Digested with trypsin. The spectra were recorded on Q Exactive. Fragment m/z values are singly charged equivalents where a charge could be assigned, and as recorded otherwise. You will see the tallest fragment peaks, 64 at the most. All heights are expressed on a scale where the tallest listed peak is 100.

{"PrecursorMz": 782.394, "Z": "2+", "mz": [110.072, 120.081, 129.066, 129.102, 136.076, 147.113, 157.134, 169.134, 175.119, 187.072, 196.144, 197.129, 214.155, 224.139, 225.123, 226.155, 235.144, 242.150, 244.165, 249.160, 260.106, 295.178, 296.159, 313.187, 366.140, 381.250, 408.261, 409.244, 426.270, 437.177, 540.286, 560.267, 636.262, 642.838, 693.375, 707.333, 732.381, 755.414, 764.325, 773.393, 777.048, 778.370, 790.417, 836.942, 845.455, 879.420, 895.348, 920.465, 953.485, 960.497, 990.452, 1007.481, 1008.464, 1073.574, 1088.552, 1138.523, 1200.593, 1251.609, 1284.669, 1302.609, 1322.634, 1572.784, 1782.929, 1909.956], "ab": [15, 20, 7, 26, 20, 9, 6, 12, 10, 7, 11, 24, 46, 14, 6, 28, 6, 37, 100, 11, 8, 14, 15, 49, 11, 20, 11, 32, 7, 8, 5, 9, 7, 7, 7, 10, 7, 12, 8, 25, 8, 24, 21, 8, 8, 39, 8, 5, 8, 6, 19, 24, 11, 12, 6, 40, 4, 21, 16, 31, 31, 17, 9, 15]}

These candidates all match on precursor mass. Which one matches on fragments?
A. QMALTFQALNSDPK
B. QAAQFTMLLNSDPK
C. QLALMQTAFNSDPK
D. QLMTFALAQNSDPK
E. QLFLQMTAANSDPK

C

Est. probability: 0.99
Annotation: 244.165 y(2), 313.187 b(3), 214.155 a(2), 1138.523 y(10), 879.420 y(8), 242.150 b(2), 409.244 b(4)-17, 1322.634 y(12), 1302.609 b(12)-18, 226.155 y(2)-18, 129.102 y(1)-18, 773.393 p-18(2+), 778.370 y(7), 1007.481 y(9), 1251.609 y(11), 120.081 imm. F, 990.452 y(9)-17, 296.159 b(3)-17, 295.178 b(3)-18, 224.139 b(2)-18, 408.261 b(4)-18, 707.333 y(6), 560.267 y(5), 147.113 y(1), 260.106 internal-MQ, 426.270 b(4), 225.123 b(2)-17, 540.286 b(5)-17